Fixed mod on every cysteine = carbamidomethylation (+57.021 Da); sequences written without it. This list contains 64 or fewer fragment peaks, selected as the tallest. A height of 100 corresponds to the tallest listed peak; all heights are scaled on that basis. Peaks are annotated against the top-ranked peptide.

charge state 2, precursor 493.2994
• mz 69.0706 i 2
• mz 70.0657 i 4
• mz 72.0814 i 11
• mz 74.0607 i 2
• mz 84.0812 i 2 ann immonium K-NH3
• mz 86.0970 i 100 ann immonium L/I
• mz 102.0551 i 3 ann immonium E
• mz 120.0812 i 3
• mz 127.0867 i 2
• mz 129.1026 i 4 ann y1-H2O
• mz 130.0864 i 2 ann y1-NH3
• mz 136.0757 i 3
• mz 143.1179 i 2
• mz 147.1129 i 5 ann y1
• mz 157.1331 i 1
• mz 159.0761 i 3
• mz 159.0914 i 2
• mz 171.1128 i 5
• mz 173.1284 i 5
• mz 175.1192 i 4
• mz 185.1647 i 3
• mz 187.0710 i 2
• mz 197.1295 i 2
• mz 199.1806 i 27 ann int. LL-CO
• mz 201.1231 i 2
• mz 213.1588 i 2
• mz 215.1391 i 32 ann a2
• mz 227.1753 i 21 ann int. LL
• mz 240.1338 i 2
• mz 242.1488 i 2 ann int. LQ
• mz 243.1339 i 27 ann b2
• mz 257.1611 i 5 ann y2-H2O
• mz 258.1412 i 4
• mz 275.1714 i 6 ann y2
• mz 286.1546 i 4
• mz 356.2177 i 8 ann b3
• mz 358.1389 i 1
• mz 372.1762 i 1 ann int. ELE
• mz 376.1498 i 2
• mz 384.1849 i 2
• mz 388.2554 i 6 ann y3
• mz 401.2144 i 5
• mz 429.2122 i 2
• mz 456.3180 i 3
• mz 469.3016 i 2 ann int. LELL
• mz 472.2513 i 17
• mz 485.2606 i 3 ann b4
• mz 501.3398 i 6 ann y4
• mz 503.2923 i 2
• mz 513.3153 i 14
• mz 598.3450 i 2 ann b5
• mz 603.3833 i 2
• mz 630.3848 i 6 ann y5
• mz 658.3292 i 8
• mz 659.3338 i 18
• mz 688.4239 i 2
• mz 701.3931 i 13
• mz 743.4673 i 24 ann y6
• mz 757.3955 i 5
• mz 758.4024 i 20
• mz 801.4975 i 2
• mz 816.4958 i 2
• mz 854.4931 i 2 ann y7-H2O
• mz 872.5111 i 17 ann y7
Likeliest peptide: IELELLQK (confident)
Modified residues: none
Precursor mass error: -1.3 ppm
Intensity explained: 62%
Bond coverage: 7 of 7
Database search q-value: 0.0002
Protein match: Obg-like ATPase 1 (YchF1, Q9SA73)
Position in protein: 183-190
Neutral mass: 984.584 Da
Residues the ladder does not order: none

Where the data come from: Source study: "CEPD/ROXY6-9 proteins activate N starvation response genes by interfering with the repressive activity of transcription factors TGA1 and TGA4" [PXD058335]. Sample species: Arabidopsis thaliana. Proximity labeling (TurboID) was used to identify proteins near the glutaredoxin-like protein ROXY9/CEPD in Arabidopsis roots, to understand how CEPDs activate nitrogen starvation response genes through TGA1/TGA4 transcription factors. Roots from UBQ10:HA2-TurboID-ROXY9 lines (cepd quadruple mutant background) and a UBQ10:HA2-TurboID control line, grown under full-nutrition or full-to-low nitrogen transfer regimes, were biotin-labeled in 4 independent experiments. Sample details: strain: Col-0; material: root; treatment: biotin 150 µM, 1 h; extract: streptavidin pull-down of biotinylated proteins. The proteins were cleaved with trypsin. What were the spectra measured on? Q Exactive HF. Charge deconvolution was applied to those fragments whose charge was readable.